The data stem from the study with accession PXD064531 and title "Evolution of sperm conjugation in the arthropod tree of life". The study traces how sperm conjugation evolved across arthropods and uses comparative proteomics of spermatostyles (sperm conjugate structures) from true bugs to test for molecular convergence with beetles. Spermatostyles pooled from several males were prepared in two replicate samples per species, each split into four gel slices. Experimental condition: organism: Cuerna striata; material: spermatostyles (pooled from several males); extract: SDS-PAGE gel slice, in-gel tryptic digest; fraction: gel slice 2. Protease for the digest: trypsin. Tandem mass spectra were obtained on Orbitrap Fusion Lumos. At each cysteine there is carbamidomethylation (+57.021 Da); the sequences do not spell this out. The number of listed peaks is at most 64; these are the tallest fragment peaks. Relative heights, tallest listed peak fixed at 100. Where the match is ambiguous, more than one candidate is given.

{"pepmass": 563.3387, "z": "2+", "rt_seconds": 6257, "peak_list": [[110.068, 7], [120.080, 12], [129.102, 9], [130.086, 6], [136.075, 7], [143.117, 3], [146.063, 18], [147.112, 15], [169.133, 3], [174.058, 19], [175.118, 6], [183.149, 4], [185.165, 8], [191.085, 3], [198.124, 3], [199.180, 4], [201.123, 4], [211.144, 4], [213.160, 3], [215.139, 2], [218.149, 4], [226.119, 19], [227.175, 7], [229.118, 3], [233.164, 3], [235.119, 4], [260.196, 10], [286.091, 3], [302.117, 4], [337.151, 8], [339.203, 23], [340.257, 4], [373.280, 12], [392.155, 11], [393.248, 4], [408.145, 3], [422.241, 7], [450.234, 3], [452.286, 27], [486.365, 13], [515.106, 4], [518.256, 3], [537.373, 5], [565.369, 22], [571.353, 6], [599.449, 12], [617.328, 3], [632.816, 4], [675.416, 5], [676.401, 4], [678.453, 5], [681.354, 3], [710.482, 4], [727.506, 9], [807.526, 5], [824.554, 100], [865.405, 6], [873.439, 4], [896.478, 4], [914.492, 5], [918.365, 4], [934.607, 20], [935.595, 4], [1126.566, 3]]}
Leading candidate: [Acetyl]-MQPQIILLK
Probability correct: 75%
Other candidates: [Acetyl]-MQPQILLLK (prob. 20%)
Observed mass: 1124.663 Da
Fragment assignments (first sequence): y1-H2O = 129.10 | y1-NH3 = 130.09 | a1 = 146.06 | y1 = 147.11 | b1 = 174.06 | internal QP-CO = 198.12 | internal II-CO = 199.18 | internal QP = 226.12 | internal II = 227.18 | y2 = 260.20 | b2 = 302.12 | internal PQI = 339.20 | internal IIL = 340.26 | y3 = 373.28 | internal PQII = 452.29 | y4 = 486.37 | internal PQIIL = 565.37 | y5 = 599.45 | internal PQIILL = 678.45 | y6-NH3 = 710.48 | y6 = 727.51 | y7-NH3 = 807.53 | y7 = 824.55 | y8-NH3 = 935.60